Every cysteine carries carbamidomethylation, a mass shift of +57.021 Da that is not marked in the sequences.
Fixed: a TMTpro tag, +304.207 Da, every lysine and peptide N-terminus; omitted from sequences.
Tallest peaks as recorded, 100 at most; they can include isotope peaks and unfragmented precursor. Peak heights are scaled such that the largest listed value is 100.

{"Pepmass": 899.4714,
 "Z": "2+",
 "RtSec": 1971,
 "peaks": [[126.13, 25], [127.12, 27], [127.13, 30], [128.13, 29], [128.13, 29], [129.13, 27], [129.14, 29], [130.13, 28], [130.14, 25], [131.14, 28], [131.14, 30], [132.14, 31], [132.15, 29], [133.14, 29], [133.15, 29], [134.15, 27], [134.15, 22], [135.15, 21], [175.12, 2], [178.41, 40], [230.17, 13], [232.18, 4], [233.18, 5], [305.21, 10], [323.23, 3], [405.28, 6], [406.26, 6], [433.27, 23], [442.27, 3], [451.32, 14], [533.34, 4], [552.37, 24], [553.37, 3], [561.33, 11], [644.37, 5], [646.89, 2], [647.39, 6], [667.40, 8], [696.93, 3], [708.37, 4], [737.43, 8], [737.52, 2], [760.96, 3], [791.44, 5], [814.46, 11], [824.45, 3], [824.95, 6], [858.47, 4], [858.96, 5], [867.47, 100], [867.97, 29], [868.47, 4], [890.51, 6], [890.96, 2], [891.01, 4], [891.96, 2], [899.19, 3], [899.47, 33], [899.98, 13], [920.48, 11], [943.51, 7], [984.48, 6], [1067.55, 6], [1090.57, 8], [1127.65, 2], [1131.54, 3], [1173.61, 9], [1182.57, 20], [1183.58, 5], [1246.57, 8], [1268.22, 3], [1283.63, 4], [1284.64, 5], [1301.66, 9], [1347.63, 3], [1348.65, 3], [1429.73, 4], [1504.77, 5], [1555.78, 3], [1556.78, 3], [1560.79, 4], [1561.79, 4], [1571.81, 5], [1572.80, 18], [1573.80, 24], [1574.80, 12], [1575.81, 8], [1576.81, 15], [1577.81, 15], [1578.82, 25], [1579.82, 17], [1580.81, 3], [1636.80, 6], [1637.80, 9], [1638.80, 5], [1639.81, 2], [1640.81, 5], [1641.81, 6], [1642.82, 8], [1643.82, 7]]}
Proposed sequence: QQM(+15.99)FEFDTK
ID confidence: 99%
Modifications: oxidation on M3
Formula: C68[13C]14H126N14[15N]4O24S
Error: +1.0 ppm
Matched intensity: 72%
Bond coverage: 8 of 8
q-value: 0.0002
Species: Homo sapiens
Neutral mass: 1796.928 Da
Order taken from the database: none
Annotated peaks: 451.32 = y1+, 552.37 = y2+, 667.40 = y3+, 814.46 = y4+, 943.51 = y5+, 1090.57 = y6+, 433.27 = b1+, 561.33 = b2+, 708.37 = b3+, 984.48 = b5+, 1131.54 = b6+, 1246.57 = b7+, 1347.63 = b8+, 1173.61 = y7-CH4SO+, 1301.66 = y8-CH4SO+, 644.37 = b3-CH4SO+, 791.44 = b4-CH4SO+, 920.48 = b5-CH4SO+, 1067.55 = b6-CH4SO+, 1182.57 = b7-CH4SO+, 1283.63 = b8-CH4SO+, 405.28 = a1+, 533.34 = a2+, 867.47 = precursor-CH4SO++, 890.96 = precursor-NH3++, 899.47 = precursor++, 305.21 = whole tag, 126.13 = reporter, 127.12 = reporter, 127.13 = reporter, 128.13 = reporter, 128.13 = reporter, 129.13 = reporter, 129.14 = reporter, 130.13 = reporter, 130.14 = reporter, 131.14 = reporter, 131.14 = reporter, 132.14 = reporter, 132.15 = reporter, 133.14 = reporter, 133.15 = reporter, 134.15 = reporter, 134.15 = reporter, 135.15 = reporter, 553.37 = y2+ isotope, 867.97 = precursor-CH4SO++ isotope, 868.47 = precursor-CH4SO++ 2nd isotope, 899.98 = precursor++ isotope, 1183.58 = b7-CH4SO+ isotope, 1284.64 = b8-CH4SO+ isotope, 1348.65 = b8+ isotope

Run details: Sample source (organism): Homo sapiens. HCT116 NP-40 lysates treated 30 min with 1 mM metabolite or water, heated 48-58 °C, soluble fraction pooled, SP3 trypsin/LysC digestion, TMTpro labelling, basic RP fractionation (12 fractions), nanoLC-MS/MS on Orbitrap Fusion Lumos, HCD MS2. Experimental condition: strain: HCT116; material: cell lysate; extract: soluble fraction after 48-58 °C heat gradient; multiplexed treatments: water control, O-acetyl-ADP-ribose, ADP-ribose, nicotinamide, NAD, AMP (1 mM each). Enzyme used for proteolysis: trypsin. For these measurements the instrument was Orbitrap Fusion Lumos and fragmentation was done by HCD.